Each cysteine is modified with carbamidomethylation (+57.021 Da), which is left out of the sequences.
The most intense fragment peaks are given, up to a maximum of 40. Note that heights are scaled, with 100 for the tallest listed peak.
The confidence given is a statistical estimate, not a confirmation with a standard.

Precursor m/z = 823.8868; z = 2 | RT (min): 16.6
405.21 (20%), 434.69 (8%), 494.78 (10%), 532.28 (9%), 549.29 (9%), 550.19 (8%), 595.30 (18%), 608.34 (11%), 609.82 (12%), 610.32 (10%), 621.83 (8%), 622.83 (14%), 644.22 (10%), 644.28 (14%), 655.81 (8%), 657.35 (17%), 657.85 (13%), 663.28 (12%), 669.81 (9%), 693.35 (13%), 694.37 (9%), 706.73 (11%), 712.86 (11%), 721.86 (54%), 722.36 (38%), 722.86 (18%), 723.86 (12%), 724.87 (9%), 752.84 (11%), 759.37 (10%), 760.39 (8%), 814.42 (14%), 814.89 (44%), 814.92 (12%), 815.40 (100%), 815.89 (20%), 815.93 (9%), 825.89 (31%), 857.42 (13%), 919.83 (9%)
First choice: EALDANSRKQEAEW, 99%
Modified residues: none
Formula: C69H107N21O26
Theoretical neutral mass: 1645.7696 Da
Mass error: -6.4 ppm
Protein's organism: Homo sapiens
Observed mass: 1645.759 Da
Residues whose order the peaks leave open: A2-D4, A5-R8, K9-E11, A12-E13
Ion assignments:
405.21	y3+
609.82	y10++
621.83	b11++
644.28	y5-H2O+
721.86	b13++
759.37	y13++
814.89	p-H2O++
857.42	b8+

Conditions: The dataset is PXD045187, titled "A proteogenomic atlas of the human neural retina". Sample from Homo sapiens. Proteogenomic atlas of the healthy human neural retina, combining long-read RNA sequencing, whole-genome sequencing and shotgun proteomics to find novel transcript and protein isoforms. Neural retina from three donors without visual impairment was digested with several proteases to maximise coverage and searched against a custom database of predicted novel open reading frames. Recorded for this sample: material: neural retina; clinical group: healthy (no visual impairment). Digestion was done with chymotrypsin. MS/MS acquired on timsTOF Pro 2. Low-resolution MS/MS; allow 0.5 m/z on fragment masses.